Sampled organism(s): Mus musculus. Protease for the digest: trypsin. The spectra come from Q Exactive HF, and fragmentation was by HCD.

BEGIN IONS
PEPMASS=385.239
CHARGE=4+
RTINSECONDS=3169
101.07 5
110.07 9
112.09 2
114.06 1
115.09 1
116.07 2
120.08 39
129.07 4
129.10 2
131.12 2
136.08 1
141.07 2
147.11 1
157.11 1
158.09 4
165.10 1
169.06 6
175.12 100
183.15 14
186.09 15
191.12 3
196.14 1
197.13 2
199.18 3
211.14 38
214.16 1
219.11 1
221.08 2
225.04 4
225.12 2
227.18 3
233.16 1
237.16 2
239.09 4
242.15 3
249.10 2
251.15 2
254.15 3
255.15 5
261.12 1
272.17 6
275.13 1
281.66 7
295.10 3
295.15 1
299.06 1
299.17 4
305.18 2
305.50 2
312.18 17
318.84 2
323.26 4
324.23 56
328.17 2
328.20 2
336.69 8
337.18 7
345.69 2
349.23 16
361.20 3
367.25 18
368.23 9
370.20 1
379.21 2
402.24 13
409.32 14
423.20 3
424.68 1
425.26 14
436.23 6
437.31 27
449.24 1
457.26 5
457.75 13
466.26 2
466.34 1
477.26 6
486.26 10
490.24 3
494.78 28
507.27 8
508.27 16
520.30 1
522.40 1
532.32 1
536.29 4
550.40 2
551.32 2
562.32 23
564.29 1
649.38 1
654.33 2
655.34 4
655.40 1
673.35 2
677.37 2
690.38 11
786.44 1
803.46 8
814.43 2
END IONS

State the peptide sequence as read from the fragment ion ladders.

Precursor: m/z 385.239; charge: 4+; neutral mass: 1536.927 Da.

Reading the y ions from the C-terminus, with water plus a proton (19.018) as the start:
y1 175.12: +156.10 = R
y2 312.18: +137.06 = H
y3 425.26: +113.08 = L/I
y4 562.32: +137.06 = H
y5 690.38: +128.06 = Q
y6 803.46: +113.08 = L/I
What is left from the last y ion to MH+: 734.47 = a gap, left open

Take a proton (1.007) as the start and read the b series from the N-terminus:
b2 211.14: +210.13 = a gap, perhaps L/I + P
b3 324.23: +113.09 = L/I
b4 437.31: +113.08 = L/I
b5 550.40: +113.09 = L/I

The complement of y 803.46 lies 185.08 from b 550.40: a gap, perhaps A + N, or G + Q

Together the steps give <210.13>LLL<185.08>LQHLHR, with each open stretch written as its mass. Read L as L or I.

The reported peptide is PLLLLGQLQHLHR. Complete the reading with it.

210.13: PL, 210.137 by calculation
185.08: GQ, 185.080 by calculation
Its calculated mass is 1536.925 Da, and the precursor gives 1536.927.

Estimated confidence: 0.99
Peaks accounted for:
101.07	Q immonium
110.07	H immonium
112.09	R-NH3 immonium
157.11	y1-H2O
158.09	y1-NH3
175.12	y1
183.15	a2
186.09	GQ internal
199.18	LL-CO internal
211.14	b2
214.16	QL-CO internal
227.18	LL internal
242.15	QL internal
251.15	HL internal
281.66	y4++
295.15	y2-NH3
299.17	LGQ internal
312.18	y2
324.23	b3
337.18	y5-NH3++
345.69	y5++
379.21	LQH internal
402.24	y6++
409.32	a4
425.26	y3
437.31	b4
457.75	y7-NH3++
466.26	y7++
486.26	y8-NH3++
494.78	y8++
507.27	QLQH internal
522.40	a5
550.40	b5
551.32	y9++
562.32	y4
673.35	y5-NH3
690.38	y5
786.44	y6-NH3
803.46	y6